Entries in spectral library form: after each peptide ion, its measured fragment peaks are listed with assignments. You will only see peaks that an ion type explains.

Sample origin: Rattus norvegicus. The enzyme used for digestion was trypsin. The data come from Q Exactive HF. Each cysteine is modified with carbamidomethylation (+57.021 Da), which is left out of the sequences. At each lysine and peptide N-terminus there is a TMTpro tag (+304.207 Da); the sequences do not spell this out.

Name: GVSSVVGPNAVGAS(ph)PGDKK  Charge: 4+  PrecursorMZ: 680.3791
212.103	19	int(PN)
283.140	19	int(PNA)
305.214	26	tag ion
340.161	13	int(GPNA)
451.319	61	y1
461.305	13	b2
548.337	13	b3
617.358	27	b4-H2O
706.442	16	a5
716.425	19	b5-H2O
734.436	85	b5
833.504	65	b6
883.622	23	y2
890.526	41	b7
1152.722	100	y5
1172.658	21	b10
1221.747	31	y6-H3PO4
1292.776	19	y7-H3PO4
1349.802	84	y8-H3PO4
1447.776	18	y8
1448.872	30	y9-H3PO4
1519.909	16	y10-H3PO4
1731.002	20	y12-H3PO4
Match probability: 99%

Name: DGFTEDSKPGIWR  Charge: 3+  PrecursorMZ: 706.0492
175.119	43	y1
305.215	22	tag ion
420.242	32	b1
611.330	19	y5-NH3
628.357	70	y5
969.446	41	b6
1147.692	100	y7
1262.721	20	y8
1488.785	46	b8
1492.809	25	y10
1696.899	73	y12
Match probability: 99%

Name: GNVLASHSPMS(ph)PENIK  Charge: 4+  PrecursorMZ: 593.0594
110.071	19	imm(H)
225.098	5	int(SH)
305.215	8	tag ion
451.319	100	y1
476.279	27	b2
492.283	5	b7^2
526.793	6	b8-H2O^2
547.352	6	a3
564.402	17	y2
575.347	47	b3
661.417	4	y3-NH3
678.447	14	y3
688.430	15	b4
759.467	11	b5
828.488	4	b6-H2O
846.498	10	b6
965.548	9	b7-H2O
983.558	5	b7
1070.589	33	b8
1367.699	23	b11-H3PO4
1593.799	10	b13-H3PO4
1707.839	11	b14-H3PO4
Match probability: 85%
Close rivals: GNVLASHS(ph)PMSPENIK (confidence 15%)